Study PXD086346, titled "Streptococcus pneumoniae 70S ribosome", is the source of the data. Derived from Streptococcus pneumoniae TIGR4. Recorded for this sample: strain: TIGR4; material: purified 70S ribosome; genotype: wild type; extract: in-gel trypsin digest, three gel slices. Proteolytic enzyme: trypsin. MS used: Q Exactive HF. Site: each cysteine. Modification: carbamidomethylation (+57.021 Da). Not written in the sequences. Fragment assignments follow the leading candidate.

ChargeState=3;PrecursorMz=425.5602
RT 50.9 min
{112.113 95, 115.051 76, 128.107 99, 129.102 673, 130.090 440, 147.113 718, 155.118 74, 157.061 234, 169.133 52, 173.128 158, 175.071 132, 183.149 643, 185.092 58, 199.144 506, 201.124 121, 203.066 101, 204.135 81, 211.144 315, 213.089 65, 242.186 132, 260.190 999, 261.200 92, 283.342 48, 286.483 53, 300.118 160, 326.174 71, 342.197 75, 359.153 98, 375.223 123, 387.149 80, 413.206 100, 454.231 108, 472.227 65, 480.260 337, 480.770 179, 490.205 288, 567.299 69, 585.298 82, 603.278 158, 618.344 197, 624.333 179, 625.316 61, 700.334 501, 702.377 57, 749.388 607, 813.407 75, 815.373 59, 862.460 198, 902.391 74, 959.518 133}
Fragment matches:
147.113 y(1)
375.223 y(3)
618.344 y(5)
749.388 y(6)
862.460 y(7)
959.518 y(8)
480.260 y(8) 2+
201.124 b(2)
413.206 b(4)
129.102 y(1)-H2O
242.186 y(2)-H2O
173.128 a(2)
300.118 internal-SDP
359.153 internal-KDD
700.334 internal-PIMKDD
Top hit: LSDPIMKDDIK, 99%
Mods: none; Theoretical neutral mass: 1273.6588 Da; Precursor mass error: -0.0 ppm; Matched intensity: 42%; Bonds covered: 7 of 10; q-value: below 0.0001; Measured neutral mass: 1273.659 Da; Order taken from the database: L1-S2, K7-D8, D9-I10